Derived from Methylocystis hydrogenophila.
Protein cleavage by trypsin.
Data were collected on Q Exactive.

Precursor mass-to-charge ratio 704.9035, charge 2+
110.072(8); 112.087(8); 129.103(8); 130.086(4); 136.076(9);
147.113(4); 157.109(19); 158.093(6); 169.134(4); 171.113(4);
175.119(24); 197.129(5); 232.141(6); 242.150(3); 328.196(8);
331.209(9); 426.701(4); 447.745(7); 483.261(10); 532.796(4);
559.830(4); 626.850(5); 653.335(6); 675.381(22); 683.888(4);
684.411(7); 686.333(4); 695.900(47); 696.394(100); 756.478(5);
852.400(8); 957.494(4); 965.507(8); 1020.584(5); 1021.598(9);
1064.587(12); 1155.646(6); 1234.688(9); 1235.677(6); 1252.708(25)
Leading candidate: RPAAQEQLAVLGR
ID confidence: 99%
Alternatives: none
Mods: none; Chemical formula: C60H105N21O18; Theoretical neutral mass: 1407.7946 Da; Backbone bonds with an ion: 8 of 12; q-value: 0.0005; Order not fixed by the main ion series: A3-E6, Q7-L8
What each peak is:
- imm R-NH3, 112.09
- y1-H2O, 157.11
- y1-NH3, 158.09
- int. AV, 171.11
- y1, 175.12
- y2, 232.14
- int. QL, 242.15
- y3-NH3, 328.20
- b8++, 447.75
- b9++, 483.26
- b10++, 532.80
- y12++, 626.85
- b6, 653.34
- precursor-H2O++, 695.90
- precursor-NH3++, 696.39
- y7, 756.48
- b9, 965.51
- b10, 1064.59
- y11, 1155.65
- b12, 1234.69
- y12-NH3, 1235.68
- y12, 1252.71